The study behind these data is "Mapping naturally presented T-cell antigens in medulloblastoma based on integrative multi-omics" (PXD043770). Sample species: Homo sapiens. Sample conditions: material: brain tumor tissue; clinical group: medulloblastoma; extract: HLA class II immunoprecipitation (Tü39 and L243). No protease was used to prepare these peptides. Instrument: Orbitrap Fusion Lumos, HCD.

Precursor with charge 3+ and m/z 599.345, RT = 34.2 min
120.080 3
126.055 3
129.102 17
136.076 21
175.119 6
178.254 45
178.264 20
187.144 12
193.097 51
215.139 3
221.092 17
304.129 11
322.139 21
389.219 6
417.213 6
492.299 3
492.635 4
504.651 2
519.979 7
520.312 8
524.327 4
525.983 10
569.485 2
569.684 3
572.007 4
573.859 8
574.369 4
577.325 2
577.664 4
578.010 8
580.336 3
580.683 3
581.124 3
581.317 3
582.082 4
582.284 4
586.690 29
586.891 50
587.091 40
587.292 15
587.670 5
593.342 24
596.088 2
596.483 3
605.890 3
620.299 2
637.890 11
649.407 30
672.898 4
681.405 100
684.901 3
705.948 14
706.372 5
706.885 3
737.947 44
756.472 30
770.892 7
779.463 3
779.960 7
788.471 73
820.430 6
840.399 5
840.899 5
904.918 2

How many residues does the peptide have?
15 residues.

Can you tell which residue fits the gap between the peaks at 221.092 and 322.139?
The gap equals 101.047 and corresponds to threonine (T), which has a residue mass of 101.048.

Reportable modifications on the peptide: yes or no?
Yes, it carries oxidation on M10.

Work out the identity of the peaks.
  175.119 y1
  524.327 y8^2
  573.859 y9^2
  637.890 y10^2
  681.405 y11^2
  737.947 y12^2
  492.299 y12^3
  788.471 y13^2
  525.983 y13^3
  580.336 y14^3
  221.092 b2
  322.139 b3
  605.890 y10-64^2
  649.407 y11-64^2
  672.898 y11-17^2
  705.948 y12-64^2
  756.472 y13-64^2
  779.463 y13-18^2
  779.960 y13-17^2
  304.129 b3-18
  417.213 b4-18
  193.097 a2
  578.010 parent-64^3
  593.342 parent-18^3
  187.144 int TI-28
  215.139 int TI
  389.219 int M[+15.9949]KI
  136.076 immonium Y
  492.635 y12^3 13C

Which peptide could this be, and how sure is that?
{"GYTISQVRSM[+15.9949]KILKR": "confident"}